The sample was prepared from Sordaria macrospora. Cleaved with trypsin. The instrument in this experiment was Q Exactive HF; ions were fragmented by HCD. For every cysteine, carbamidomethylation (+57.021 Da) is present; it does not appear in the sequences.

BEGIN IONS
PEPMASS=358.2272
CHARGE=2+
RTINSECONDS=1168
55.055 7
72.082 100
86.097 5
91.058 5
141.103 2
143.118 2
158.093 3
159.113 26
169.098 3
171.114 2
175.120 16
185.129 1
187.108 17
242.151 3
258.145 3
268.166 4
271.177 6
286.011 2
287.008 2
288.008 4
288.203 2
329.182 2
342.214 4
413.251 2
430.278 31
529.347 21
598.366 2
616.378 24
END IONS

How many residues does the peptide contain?
7 amino acid residues.

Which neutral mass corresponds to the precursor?
Take the m/z, subtract 1.00728, multiply what remains by 2, and you get 714.440 Da.

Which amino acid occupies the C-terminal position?
Arginine, symbol R.

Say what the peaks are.
mz,ion
175.120,y1
288.203,y2
430.278,y4
529.347,y5
616.378,y6
187.108,b2
158.093,y1-NH3
271.177,y2-NH3
342.214,y3-NH3
413.251,y4-NH3
598.366,y6-H2O
169.098,b2-H2O
268.166,b3-H2O
159.113,a2
143.118,VA-CO internal
171.114,VA internal
185.129,AL internal
242.151,VAA internal
258.145,SVA internal
329.182,SVAA internal
72.082,immonium V
86.097,immonium L/I

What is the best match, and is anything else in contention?
1. VSVAALR, 99%

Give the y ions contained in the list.
y1, y2, y4, y5 and y6.

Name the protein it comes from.
Large ribosomal subunit protein uL15/eL18 domain-containing protein (SMACR_06165, A0A8S8ZWQ9), residues 45 to 51.